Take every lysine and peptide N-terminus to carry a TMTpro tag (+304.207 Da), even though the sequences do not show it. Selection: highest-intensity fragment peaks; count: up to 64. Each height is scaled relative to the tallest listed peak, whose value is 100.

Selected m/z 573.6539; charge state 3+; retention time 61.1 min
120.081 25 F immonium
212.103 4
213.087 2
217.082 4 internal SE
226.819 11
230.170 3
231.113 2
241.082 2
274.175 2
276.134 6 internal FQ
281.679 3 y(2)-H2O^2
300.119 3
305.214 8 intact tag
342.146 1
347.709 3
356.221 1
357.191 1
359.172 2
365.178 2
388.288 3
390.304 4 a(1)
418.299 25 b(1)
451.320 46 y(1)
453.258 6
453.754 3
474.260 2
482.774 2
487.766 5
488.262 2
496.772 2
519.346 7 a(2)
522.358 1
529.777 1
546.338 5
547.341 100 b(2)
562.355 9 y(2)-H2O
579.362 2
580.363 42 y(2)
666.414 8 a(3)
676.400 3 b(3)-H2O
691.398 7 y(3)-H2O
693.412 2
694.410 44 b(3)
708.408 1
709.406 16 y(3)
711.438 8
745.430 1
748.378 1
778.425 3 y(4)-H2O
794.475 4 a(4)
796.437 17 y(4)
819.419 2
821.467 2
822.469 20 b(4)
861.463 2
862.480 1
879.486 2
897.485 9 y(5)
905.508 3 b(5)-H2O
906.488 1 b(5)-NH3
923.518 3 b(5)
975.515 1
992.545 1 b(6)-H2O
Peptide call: LEFQTSEEK (99%)
Mods: only the fixed ones
Elemental formula: C64[13C]14H125N13[15N]4O25
Theoretical neutral mass: 1717.9384 Da
Precursor error: +0.9 ppm
Bond coverage: 8 of 8
Protein: Porin (Bd0459, Q6MQK7)
Organism: Bdellovibrio bacteriovorus
Neutral mass: 1717.940 Da
Residues the ladder does not order: none

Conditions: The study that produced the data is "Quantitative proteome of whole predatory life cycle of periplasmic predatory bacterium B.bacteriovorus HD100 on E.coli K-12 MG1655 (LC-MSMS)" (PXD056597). The sample was obtained from Bdellovibrio bacteriovorus HD100. Conditions of this sample: strain: HD100 and K-12 MG1655; material: cell pellet; genotype: wild type; medium: Ca/HEPES buffer. Proteolysis was carried out with trypsin. Data acquired on Orbitrap Fusion Lumos.